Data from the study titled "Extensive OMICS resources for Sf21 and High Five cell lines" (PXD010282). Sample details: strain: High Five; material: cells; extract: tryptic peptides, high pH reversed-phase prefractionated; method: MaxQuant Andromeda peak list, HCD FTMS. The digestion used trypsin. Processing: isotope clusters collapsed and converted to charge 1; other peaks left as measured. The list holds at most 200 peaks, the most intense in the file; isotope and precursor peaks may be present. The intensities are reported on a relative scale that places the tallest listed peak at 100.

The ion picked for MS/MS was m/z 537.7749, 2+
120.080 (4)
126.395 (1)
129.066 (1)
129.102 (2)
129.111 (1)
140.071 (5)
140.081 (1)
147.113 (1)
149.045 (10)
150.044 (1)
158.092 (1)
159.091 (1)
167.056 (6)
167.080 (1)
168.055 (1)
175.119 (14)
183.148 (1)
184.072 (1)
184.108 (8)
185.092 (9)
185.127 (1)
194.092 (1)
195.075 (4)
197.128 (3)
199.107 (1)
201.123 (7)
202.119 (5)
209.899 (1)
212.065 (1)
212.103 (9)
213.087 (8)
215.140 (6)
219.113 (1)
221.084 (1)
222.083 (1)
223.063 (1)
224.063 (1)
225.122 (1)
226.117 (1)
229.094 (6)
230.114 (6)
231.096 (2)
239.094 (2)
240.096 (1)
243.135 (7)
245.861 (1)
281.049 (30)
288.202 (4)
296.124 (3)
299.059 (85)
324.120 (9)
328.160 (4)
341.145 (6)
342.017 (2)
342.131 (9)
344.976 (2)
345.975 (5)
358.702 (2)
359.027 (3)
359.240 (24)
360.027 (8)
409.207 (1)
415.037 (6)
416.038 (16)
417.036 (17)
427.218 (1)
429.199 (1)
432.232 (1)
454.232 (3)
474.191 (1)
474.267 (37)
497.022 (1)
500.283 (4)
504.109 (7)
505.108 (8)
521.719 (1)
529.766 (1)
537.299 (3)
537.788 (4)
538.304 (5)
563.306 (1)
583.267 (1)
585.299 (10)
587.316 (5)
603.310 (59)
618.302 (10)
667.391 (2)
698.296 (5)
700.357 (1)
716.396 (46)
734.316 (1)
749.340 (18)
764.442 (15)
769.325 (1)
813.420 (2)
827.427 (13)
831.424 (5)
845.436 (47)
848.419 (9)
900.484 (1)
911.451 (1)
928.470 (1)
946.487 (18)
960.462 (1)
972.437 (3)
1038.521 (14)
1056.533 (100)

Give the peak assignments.
175.119 y1 +R | 288.202 y2 +L | 359.240 y3 +A | 474.267 y4 +D | 603.310 y5 +E | 716.396 y6 +L | 358.702 y6^2 | 845.436 y7 +E | 946.487 y8 +T | 230.114 b2 +QT | 158.092 y1-17 | 585.299 y5-18 | 827.427 y7-18 | 928.470 y8-18 | 212.103 b2-18 | 213.087 b2-17 | 341.145 b3-18 | 342.131 b3-17 | 454.232 b4-18 | 583.267 b5-18 | 698.296 b6-18 | 202.119 a2 | 429.199 internal LEDA

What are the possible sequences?
QTELEDALR (99%)

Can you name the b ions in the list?
b2.

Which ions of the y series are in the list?
y1, y2, y3, y4, y5, y6, y7 and y8.